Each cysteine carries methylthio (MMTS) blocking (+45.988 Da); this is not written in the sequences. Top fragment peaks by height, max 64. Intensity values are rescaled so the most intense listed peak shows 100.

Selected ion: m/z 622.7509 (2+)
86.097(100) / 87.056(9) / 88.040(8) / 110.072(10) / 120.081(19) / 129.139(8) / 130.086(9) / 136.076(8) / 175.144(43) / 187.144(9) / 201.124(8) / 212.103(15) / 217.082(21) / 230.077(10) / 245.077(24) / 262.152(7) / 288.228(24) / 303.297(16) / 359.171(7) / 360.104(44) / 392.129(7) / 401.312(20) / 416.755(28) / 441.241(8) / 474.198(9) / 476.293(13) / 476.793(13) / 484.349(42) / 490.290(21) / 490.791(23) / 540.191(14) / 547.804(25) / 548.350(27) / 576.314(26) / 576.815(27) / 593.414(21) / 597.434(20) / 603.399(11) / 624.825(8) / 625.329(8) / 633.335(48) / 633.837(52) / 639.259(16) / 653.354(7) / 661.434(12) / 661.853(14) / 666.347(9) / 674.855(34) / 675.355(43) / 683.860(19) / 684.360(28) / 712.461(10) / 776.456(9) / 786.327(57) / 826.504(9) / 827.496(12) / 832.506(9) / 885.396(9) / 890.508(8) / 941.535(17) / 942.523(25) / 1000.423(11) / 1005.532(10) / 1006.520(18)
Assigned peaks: 262.152 (y2); 540.191 (y4); 639.259 (y5); 786.327 (y6); 885.396 (y7); 1000.423 (y8); 245.077 (b2); 360.104 (b3); 88.040 (a1); 217.082 (a2); 120.081 (Imm-F)
Proposed peptides:
1. DEDVFVCESR: 99%
PTMs: only the fixed ones
Error: +1.9 ppm
Bonds covered: 6 of 9
Protein match: Protein polybromo-1 (Pbrm1, Q8BSQ9)
Protein positions: 1053-1062
Neutral mass: 1243.487 Da

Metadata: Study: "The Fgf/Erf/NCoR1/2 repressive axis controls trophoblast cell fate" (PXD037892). Sample species: Mus musculus. Experimental condition: strain: TSGFP trophoblast stem cell line; material: trophoblast stem cells; genotype: Tbl1x-3xFlag overexpression; treatment: PD0325901; dose: 3 µM; extract: anti-FLAG co-immunoprecipitation of nuclear extract, on-bead digest; method: Q Exactive HF. Digestion was done with trypsin. The fragmentation method was HCD.